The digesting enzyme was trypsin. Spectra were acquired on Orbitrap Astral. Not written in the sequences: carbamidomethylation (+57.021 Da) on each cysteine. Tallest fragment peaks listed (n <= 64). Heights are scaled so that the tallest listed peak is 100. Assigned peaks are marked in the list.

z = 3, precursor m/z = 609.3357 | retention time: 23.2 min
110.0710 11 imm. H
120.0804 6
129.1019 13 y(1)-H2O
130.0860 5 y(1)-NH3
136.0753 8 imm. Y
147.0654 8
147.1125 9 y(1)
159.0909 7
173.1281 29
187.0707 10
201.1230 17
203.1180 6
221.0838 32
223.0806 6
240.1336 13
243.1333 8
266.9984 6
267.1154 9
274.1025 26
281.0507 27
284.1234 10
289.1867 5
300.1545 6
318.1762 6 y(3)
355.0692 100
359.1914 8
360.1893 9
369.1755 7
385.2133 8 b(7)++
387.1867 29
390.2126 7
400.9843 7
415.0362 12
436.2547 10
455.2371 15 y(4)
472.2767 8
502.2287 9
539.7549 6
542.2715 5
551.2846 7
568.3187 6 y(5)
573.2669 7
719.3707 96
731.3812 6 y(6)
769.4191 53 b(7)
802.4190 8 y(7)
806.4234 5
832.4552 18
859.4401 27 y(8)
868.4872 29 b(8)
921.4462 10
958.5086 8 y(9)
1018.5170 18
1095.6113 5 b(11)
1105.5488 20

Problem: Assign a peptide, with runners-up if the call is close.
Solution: LVRVEGDVVGAYLHGNK, firm, 99%

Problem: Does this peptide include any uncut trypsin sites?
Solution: 1, namely after R3.